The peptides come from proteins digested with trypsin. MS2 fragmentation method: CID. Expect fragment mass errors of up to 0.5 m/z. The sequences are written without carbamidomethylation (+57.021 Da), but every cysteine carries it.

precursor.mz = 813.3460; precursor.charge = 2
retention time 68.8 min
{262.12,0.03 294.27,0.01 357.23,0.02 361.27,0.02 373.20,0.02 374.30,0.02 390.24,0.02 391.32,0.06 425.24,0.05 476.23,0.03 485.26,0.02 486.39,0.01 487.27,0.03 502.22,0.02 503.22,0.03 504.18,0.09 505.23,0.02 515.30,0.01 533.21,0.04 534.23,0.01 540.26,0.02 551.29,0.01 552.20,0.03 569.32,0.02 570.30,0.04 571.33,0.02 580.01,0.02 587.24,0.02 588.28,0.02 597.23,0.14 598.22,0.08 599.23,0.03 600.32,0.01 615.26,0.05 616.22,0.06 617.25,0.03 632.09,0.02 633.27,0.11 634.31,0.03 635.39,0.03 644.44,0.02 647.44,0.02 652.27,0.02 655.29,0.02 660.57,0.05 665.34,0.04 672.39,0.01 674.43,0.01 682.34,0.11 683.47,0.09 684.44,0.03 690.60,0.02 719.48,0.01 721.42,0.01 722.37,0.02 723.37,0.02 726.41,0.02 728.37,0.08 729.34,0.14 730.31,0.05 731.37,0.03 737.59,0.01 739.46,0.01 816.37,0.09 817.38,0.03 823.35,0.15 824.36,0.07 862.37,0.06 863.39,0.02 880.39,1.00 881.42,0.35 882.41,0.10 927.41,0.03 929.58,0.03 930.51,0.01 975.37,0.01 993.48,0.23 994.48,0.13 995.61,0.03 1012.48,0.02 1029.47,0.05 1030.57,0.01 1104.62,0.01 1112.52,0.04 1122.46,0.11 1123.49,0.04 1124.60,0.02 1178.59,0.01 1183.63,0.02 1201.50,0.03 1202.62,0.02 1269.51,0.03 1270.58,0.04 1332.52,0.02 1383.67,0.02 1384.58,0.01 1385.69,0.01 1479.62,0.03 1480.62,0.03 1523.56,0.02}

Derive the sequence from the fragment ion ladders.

Charge 2+ and m/z 813.3460 put the neutral mass of the precursor at 1624.677 Da.

From a start of water plus a proton (19.018), the y ions read from the C-terminal end:
y(n) 425.24: +406.22 = residues left unassigned
y(n) 540.26: +115.02 = D
y(n) 597.23: +56.97 = G
y(n) 823.35: +226.12 = a gap (could be E + P, or L/I + L/I, in either order)
y(n) 880.39: +57.04 = G
y(n) 993.48: +113.09 = L/I
y(n) 1122.46: +128.98 = E
y(n) 1269.51: +147.05 = maybe F, or M(+15.99)
y(n) 1383.67: +114.16 = N
From the last y ion to the intact peptide (MH+): 242.01 = a gap (could be E + L/I, or K/Q + N, in either order)

In the b series, reading runs from the N-terminus and begins at a proton (1.007):
b(n) 357.23: +356.22 = residues left unassigned
b(n) 504.18: +146.95 = maybe F, or M(+15.99)
b(n) 633.27: +129.09 = E
b(n) 1029.47: +396.20 = residues left unassigned
b(n) 1201.50: +172.03 = a gap (could be A + T, or D + G, in either order)
b(n) 1332.52: +131.02 = M
b(n) 1479.62: +147.10 = maybe F, or M(+15.99)
MH+ - H2O - last b ion: 128.05 = K/Q

These steps get as far as (242.01 Da)N(146.95 Da)ELG(226.12 Da)GDM(147.10 Da)(K/Q), leaving the gaps open. Each L may be isoleucine.

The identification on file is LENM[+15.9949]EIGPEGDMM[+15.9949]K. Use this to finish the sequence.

242.01 Da is LE, whose residues add up to 242.127.
146.95 Da is M[+15.9949], whose residues add up to 147.035.
226.12 Da is PE, whose residues add up to 226.095.
147.10 Da is M[+15.9949], whose residues add up to 147.035.
Peptide mass: 1624.678 Da (calculated).

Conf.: 90%
Lower-ranked matches: LENM[+15.9949]EIGPEGDM[+15.9949]MK [10%]
Assigned peaks (first sequence):
* 880.39 = y8
* 881.42 = y8 isotope
* 993.48 = y9
* 823.35 = y7
* 729.34 = b6-NH3
* 597.23 = y5
* 994.48 = y9 isotope
* 633.27 = b5
* 1122.46 = y10
* 504.18 = b4
* 728.37 = b6-H2O
* 824.36 = y7 isotope
* 862.37 = y8-H2O
* 616.22 = b5-NH3
* 615.26 = b5-H2O
* 425.24 = y3
* 730.31 = b6-NH3 isotope
* 1029.47 = b9
* 1123.49 = y10 isotope
* 1201.50 = b11
* 1269.51 = y11
* 1479.62 = b13
* 635.39 = y11^2
* 634.31 = b5 isotope
* 487.27 = b4-NH3
* 1480.62 = b13 isotope
* 617.25 = b5-NH3 isotope
* 476.23 = a4
* 1012.48 = b9-NH3
* 1383.67 = y12
* 1183.63 = b11-H2O
* 505.23 = b4 isotope
* 357.23 = b3
* 540.26 = y4
* 1202.62 = b11 isotope
* 1332.52 = b12
* 1384.58 = y12 isotope
* 1030.57 = b9 isotope